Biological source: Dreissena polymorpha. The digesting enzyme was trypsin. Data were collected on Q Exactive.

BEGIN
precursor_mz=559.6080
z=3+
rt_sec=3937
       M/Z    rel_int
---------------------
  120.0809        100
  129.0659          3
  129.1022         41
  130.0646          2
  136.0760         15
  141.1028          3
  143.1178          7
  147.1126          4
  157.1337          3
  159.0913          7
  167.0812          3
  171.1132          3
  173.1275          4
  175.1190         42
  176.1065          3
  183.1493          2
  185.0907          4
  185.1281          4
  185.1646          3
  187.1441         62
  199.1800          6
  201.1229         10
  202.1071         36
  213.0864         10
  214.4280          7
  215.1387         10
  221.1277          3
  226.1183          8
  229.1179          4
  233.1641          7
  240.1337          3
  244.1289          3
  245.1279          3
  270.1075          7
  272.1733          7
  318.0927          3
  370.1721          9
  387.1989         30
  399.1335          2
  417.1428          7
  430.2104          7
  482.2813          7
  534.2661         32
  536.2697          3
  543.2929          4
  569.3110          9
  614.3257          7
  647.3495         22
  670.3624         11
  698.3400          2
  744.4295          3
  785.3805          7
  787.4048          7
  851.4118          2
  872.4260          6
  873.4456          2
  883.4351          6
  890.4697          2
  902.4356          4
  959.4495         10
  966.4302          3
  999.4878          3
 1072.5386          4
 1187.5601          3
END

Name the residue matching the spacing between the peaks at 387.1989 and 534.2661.
Gap 147.0672: phenylalanine (F), residue mass 147.0684.

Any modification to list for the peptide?
Modified: yes (oxidation on M9).

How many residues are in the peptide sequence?
The peptide has 14 residues.

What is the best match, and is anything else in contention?
DKWLAPDGM(+15.99)IFPDR
Confidence: 99%

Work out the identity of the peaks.
m/z 120.0809: imm F
m/z 157.1337: int LA-28
m/z 159.0913: imm W
m/z 175.1190: y1
m/z 185.0907: int PD-28
m/z 185.1281: int LA
m/z 213.0864: int PD
m/z 226.1183: b2-18
m/z 244.1289: b2
m/z 245.1279: int FP
m/z 270.1075: int PDG
m/z 370.1721: y3-17
m/z 387.1989: y3
m/z 417.1428: int PDGM(+15.99)
m/z 430.2104: b3
m/z 534.2661: y4
m/z 543.2929: b4
m/z 614.3257: b5
m/z 647.3495: y5
m/z 787.4048: y7-64
m/z 851.4118: y7
m/z 883.4351: b8
m/z 902.4356: y8-64
m/z 966.4302: y8
m/z 999.4878: y9-64

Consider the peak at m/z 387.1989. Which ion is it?
The ion observed at m/z 387.1989 is y3. It represents the last 3 residues (PDR), charge 1+.

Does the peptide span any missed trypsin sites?
1, after K2.